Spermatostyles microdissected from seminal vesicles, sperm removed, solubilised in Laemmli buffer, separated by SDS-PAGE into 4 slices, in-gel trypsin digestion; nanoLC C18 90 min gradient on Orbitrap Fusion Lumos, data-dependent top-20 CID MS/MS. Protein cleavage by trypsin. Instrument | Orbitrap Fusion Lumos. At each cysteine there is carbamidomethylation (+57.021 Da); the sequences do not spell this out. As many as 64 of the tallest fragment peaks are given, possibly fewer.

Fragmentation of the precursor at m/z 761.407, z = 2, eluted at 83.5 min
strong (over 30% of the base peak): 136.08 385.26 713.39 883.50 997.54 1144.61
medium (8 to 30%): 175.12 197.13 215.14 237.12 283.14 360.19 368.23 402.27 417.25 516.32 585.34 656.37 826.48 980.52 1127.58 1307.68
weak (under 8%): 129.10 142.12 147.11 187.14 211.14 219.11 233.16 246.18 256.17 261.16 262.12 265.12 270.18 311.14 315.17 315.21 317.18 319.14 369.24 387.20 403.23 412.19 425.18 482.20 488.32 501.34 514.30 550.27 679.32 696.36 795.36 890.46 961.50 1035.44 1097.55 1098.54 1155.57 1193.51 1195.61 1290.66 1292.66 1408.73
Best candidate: LTYFNGIGAAEPLR - 0.99
Mods: none
Molecular formula: C70H108N18O20
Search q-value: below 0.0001
Measured neutral mass: 1520.799 Da
Order not shown by the fragments: P12-L13
Ion assignments: 136.08 imm Y, 175.12 y1, 187.14 a2, 197.13 b2-18, 211.14 internal PL, 215.14 b2, 237.12 internal TY-28, 262.12 internal FN, 265.12 internal TY, 283.14 internal YF-28, 311.14 internal YF, 319.14 internal FNG, 360.19 b3-18, 368.23 y3-17, 385.26 y3, 412.19 internal TYF, 425.18 internal YFN, 482.20 internal YFNG, 514.30 y4, 585.34 y5, 656.37 y6, 713.39 y7, 826.48 y8, 883.50 y9, 980.52 y10-17, 997.54 y10, 1127.58 y11-17, 1144.61 y11, 1290.66 y12-17, 1307.68 y12, 1408.73 y13